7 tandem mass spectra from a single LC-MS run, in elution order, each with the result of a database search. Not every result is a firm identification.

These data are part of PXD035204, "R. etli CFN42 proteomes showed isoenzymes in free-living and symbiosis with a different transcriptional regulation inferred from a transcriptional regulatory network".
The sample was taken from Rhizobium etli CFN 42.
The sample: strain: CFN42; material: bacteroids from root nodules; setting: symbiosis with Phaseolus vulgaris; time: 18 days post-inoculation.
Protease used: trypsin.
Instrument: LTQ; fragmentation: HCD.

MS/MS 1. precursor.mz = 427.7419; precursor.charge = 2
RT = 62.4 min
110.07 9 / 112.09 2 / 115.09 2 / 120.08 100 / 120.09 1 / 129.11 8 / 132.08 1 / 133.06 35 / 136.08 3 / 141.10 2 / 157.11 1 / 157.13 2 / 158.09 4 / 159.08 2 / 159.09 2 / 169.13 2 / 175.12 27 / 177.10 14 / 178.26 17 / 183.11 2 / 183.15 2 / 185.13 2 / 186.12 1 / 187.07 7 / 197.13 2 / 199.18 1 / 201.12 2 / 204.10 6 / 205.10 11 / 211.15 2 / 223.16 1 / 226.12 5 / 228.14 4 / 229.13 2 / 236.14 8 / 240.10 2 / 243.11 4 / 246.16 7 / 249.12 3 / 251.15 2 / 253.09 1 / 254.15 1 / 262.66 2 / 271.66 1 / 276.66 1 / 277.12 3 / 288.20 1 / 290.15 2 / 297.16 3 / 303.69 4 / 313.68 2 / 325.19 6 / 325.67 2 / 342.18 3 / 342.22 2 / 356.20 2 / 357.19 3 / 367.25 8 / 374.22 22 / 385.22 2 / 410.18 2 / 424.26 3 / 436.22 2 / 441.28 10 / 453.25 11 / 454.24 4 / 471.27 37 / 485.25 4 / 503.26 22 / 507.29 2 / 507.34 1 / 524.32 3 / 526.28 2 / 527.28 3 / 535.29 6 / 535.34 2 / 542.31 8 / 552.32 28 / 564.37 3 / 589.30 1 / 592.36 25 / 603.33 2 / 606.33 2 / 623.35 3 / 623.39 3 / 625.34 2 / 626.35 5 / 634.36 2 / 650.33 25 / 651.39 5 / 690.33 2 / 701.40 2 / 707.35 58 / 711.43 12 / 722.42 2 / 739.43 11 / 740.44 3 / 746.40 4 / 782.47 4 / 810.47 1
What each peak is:
133.06 → y1 +N
204.10 → y2 +A
197.13 → b2 +VP
424.26 → b4 +LN
552.32 → b5 +Q
651.39 → b6 +V
722.42 → b7 +A
187.07 → y2-NH3
535.29 → b5-NH3
634.36 → b6-NH3
169.13 → a2
524.32 → a5
623.39 → a6
Possible sequences:
  VPLNQVAN (about even, 60%)

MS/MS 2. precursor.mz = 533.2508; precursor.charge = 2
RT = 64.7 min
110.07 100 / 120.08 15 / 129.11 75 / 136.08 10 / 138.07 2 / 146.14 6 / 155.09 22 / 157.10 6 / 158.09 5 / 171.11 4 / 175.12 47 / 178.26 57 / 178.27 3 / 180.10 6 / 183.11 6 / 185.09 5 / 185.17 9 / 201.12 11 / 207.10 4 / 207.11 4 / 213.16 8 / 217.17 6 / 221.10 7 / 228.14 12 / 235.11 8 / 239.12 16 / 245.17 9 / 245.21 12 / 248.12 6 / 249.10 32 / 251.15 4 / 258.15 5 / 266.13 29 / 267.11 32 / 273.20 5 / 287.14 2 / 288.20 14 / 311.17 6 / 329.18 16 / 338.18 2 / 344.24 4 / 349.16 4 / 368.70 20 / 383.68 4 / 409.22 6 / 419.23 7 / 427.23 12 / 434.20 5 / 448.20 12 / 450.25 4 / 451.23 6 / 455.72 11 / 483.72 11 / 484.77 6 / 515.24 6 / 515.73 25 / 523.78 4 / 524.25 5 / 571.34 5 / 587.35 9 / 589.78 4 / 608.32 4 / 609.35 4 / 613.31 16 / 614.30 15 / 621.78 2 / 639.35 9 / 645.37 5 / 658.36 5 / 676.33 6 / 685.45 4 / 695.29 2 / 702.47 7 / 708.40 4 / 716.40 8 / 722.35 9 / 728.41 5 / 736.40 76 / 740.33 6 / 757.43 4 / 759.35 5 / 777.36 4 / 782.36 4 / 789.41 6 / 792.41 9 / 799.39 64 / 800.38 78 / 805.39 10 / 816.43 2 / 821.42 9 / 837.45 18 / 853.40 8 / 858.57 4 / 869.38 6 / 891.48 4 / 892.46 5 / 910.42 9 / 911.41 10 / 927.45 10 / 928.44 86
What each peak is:
175.12 → y1 +R
451.23 → y3 +FQ[Deamidated]
614.30 → y4 +Y
800.38 → y5 +W
928.44 → y6 +Q
266.13 → b2 +HQ
158.09 → y1-NH3
287.14 → y2-NH3
911.41 → y6-NH3
248.12 → b2-H2O
249.10 → b2-NH3
524.25 → parent-H2O++
110.07 → imm H
120.08 → imm F
136.08 → imm Y
Possible sequences:
  HQWYFQ[Deamidated]R (almost certain, 99%)

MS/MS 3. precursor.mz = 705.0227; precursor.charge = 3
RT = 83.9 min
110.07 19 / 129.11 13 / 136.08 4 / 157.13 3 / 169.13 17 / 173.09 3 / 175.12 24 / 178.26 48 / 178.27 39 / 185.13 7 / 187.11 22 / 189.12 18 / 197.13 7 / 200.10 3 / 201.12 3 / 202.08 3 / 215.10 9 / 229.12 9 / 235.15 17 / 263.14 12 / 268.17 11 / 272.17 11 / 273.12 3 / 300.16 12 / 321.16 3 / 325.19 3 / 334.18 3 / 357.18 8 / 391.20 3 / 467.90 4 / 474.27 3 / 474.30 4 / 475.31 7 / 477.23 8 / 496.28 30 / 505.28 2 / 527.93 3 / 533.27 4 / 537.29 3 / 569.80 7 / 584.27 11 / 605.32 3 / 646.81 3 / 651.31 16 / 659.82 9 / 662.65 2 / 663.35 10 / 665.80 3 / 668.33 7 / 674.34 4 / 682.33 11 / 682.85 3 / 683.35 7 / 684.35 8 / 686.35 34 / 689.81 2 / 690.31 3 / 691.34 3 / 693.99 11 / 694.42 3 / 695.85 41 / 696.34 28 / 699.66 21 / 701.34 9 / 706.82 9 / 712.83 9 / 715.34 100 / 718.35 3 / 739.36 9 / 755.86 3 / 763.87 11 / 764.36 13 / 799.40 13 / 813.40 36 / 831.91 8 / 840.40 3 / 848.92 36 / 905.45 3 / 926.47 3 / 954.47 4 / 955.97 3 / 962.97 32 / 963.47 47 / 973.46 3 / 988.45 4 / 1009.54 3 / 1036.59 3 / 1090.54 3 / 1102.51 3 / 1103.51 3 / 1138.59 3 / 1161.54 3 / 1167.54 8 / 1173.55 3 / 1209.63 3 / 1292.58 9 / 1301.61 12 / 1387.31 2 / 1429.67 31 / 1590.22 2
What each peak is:
189.12 → y2 +VA
263.14 → b2 +VY
334.18 → b3 +A
391.20 → b4 +G
739.36 → b7 +PNH
973.46 → b9 +PH
1102.51 → b10 +E
1173.55 → b11 +A
1301.61 → b12 +Q
651.31 → b12++
1429.67 → b13 +Q
715.34 → b13++
763.87 → b14++ +P
813.40 → b15++ +V
848.92 → b16++ +A
905.45 → b17++ +L
962.97 → b18++ +D
706.82 → b13-NH3++
840.40 → b16-NH3++
235.15 → a2
268.17 → internal PVA
300.16 → internal ALD
325.19 → internal QPV
496.28 → internal PVALD
110.07 → imm H
136.08 → imm Y
764.36 → b14++ isotope
963.47 → b18++ isotope
1103.51 → b10 isotope
Possible sequences:
  VYAGPNHPHEAQQPVALDVA (almost certain, 99%)

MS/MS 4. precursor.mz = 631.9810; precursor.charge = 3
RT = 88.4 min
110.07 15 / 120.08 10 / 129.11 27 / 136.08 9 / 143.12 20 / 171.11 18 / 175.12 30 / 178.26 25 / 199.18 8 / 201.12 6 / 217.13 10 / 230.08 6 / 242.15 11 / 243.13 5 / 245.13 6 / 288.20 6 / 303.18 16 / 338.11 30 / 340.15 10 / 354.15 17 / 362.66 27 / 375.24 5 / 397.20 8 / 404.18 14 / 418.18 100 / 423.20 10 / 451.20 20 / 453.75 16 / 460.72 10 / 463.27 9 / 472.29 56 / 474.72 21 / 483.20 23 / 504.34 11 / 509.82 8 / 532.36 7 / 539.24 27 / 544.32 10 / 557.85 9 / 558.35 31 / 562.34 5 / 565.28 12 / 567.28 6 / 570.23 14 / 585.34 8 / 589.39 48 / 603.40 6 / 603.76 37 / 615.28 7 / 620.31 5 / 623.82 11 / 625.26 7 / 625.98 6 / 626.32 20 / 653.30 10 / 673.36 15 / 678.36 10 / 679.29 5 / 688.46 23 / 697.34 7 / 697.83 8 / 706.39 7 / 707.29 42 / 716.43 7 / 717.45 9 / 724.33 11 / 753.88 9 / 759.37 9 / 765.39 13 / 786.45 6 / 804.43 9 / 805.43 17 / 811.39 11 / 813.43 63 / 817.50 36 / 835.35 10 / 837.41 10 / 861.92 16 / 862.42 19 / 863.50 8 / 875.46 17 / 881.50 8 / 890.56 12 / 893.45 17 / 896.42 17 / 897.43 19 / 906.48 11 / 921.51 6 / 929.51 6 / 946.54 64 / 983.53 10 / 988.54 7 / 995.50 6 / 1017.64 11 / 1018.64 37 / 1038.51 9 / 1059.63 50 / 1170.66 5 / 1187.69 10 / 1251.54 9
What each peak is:
175.12 → y1 +R
288.20 → y2 +I
375.24 → y3 +S
472.29 → y4 +P
759.37 → y7 +GDD
896.42 → y8 +H
995.50 → y9 +V
697.34 → y12++ +FNH
753.88 → y13++ +I
811.39 → y14++ +D
861.92 → y15++ +T
897.43 → y16++ +A
171.11 → b2 +VA
615.28 → y11-NH3++
143.12 → a2
110.07 → imm H
120.08 → imm F
862.42 → y15++ isotope
Possible sequences:
  VATDIFNHVHGDDPSIR at M+1 (almost certain, 99%)

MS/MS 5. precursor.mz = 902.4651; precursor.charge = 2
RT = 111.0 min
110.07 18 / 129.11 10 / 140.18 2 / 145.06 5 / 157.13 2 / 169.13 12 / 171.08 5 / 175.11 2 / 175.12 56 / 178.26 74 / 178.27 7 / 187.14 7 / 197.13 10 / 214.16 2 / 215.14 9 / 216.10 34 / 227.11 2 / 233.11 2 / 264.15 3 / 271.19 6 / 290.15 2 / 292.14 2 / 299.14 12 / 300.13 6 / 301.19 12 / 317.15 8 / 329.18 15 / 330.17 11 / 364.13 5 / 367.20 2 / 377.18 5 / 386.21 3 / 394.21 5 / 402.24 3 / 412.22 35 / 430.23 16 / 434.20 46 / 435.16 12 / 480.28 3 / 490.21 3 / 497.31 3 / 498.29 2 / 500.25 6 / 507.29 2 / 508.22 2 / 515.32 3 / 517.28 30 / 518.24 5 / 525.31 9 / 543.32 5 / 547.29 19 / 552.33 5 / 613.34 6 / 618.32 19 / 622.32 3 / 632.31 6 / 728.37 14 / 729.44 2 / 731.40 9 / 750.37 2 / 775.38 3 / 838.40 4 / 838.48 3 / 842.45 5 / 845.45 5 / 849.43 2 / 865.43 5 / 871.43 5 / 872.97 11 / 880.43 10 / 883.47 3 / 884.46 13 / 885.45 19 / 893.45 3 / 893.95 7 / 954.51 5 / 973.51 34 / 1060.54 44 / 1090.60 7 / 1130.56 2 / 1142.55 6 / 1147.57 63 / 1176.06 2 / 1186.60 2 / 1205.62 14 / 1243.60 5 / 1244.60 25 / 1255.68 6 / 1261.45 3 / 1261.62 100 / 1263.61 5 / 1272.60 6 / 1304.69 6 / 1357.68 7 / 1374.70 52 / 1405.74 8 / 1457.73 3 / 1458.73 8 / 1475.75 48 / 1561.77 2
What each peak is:
175.12 → y1 +R
290.15 → y2 +D
377.18 → y3 +S
434.20 → y4 +G
547.29 → y5 +I
618.32 → y6 +A
731.40 → y7 +L
845.45 → y8 +N
973.51 → y10 +AG
1060.54 → y11 +S
1147.57 → y12 +S
1261.62 → y13 +N
1374.70 → y14 +L
1475.75 → y15 +T
145.06 → b2 +SG
216.10 → b3 +A
329.18 → b4 +I
430.23 → b5 +T
543.32 → b6 +L
1186.60 → b13
885.45 → y9-NH3
1243.60 → y13-H2O
1244.60 → y13-NH3
1357.68 → y14-NH3
1457.73 → y15-H2O
1458.73 → y15-NH3
412.22 → b5-H2O
525.31 → b6-H2O
301.19 → a4
402.24 → a5
515.32 → a6
893.95 → parent-NH3++
187.14 → internal IT-CO
197.13 → internal IT-H2O
215.14 → internal IT
Possible sequences:
  SGAITLNSSAGNLAIGSDR (almost certain, 99%)

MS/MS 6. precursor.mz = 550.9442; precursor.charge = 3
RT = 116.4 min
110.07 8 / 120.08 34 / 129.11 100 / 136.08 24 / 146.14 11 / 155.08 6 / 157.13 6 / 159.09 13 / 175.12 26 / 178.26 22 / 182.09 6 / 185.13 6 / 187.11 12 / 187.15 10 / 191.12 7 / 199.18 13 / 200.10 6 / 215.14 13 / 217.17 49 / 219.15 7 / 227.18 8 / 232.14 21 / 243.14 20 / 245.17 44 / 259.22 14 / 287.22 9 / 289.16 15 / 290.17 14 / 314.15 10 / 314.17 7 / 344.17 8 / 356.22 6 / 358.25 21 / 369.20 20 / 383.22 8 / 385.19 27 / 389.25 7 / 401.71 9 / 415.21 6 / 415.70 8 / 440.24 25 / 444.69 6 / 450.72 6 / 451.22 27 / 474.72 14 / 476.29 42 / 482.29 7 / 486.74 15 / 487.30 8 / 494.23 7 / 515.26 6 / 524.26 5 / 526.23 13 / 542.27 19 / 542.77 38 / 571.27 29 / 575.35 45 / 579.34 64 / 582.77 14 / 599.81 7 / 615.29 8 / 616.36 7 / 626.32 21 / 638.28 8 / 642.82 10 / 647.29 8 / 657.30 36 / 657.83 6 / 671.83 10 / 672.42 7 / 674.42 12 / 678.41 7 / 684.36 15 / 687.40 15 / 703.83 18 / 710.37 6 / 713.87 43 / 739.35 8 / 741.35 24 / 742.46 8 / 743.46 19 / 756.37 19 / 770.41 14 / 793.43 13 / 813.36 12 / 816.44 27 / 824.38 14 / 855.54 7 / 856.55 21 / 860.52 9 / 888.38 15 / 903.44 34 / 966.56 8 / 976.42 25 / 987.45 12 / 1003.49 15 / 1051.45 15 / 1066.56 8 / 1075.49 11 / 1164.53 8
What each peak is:
175.12 → y1 +R
389.25 → y3 +LT
476.29 → y4 +S
575.35 → y5 +V
674.42 → y6 +V
1066.56 → y9 +NDY
813.36 → b7
976.42 → b8 +Y
1075.49 → b9 +V
191.12 → a2
110.07 → imm H
120.08 → imm F
136.08 → imm Y
Possible sequences:
  FADLHNDYVVSLTR at M+1 (more likely than not, 75%)
  FADLHN[Deamidated]DYVVSLTR (less likely, 5%)

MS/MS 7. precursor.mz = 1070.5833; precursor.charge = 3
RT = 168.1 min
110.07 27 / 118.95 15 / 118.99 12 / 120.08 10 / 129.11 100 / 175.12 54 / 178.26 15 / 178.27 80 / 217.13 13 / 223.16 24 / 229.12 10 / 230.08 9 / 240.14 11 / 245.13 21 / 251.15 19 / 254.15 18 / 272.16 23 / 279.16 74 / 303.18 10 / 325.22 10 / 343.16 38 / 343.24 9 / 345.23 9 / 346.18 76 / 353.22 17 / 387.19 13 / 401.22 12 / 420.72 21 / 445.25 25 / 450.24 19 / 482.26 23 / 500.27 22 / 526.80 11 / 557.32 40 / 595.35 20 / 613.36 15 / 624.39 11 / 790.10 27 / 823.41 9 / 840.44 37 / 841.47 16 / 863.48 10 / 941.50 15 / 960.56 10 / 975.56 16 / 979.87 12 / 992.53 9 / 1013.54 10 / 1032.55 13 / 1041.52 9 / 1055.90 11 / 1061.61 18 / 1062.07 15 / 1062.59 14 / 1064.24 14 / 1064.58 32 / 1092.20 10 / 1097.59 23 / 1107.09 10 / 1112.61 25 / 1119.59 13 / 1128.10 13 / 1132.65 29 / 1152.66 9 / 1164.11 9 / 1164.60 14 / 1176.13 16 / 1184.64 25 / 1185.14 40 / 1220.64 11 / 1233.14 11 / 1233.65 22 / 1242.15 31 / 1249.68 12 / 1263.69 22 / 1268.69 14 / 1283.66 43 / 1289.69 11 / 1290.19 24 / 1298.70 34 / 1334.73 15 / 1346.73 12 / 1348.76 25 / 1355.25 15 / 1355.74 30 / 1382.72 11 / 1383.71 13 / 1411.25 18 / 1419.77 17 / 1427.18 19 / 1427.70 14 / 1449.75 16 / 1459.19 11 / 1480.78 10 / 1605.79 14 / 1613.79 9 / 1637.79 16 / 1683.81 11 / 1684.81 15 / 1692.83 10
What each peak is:
175.12 → y1 +R
401.22 → y3 +PE
557.32 → y4 +R
279.16 → y4++
840.44 → y7 +PAD
420.72 → y7++
526.80 → y9++ +LV
1128.10 → y20++
1184.64 → y21++ +I
1242.15 → y22++ +D
1298.70 → y23++ +L
1419.77 → y25++ +EL
979.87 → y26+++ +V
1013.54 → y27+++ +T
1032.55 → y28+++ +G
272.16 → b3 +IGT
500.27 → b5 +VE
613.36 → b6 +L
841.47 → b8 +LD
823.41 → y7-NH3
1164.60 → y10-NH3
1062.07 → y19-NH3++
1119.59 → y20-NH3++
1233.14 → y22-H2O++
1233.65 → y22-NH3++
1289.69 → y23-H2O++
1290.19 → y23-NH3++
1346.73 → y24-NH3++
1411.25 → y25-NH3++
254.15 → b3-H2O
353.22 → b4-H2O
482.26 → b5-H2O
595.35 → b6-H2O
1064.24 → parent-H2O+++
1064.58 → parent-NH3+++
387.19 → internal GTVE
1185.14 → y21++ isotope
Possible sequences:
  IGTVELLDIDTTGRPYVLAELVPADRPER at M+1 (highly likely, 90%)